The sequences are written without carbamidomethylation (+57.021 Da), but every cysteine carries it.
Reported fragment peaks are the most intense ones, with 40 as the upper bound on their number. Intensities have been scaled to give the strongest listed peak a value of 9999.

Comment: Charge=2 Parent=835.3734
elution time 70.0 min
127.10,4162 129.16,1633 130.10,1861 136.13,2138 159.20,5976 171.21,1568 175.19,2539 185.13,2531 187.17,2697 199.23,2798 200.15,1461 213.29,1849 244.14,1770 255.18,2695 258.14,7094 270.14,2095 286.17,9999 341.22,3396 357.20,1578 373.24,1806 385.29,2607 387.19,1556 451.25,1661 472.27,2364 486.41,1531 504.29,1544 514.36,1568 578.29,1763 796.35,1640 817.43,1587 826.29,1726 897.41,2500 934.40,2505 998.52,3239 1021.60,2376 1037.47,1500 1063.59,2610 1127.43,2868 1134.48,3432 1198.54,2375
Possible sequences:
1) VWWAETTW[Dioxidation]QM[Oxidation]QR (confidence 0.90)
Modified residues: dioxidation on W8 and oxidation on M10 | Precursor mass error: -1.9 ppm | Intensity explained: 42%
Assignments: y1 at 175.19, y4 at 578.29, y5 at 796.35, y6 at 897.41, y7 at 998.52, y8 at 1127.43, y9 at 1198.54, b2 at 286.17, b3 at 472.27, a2 at 258.14, prec-H2O²⁺ at 826.29, immonium W at 159.20

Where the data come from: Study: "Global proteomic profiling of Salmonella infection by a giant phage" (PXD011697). The sample: organism: Salmonella enterica serovar Typhimurium; material: cells; medium: M9CA medium with glucose. The sample was digested using trypsin. Instrument of acquisition: Orbitrap Fusion Lumos. MS2 resolution: low (0.5 m/z tolerance).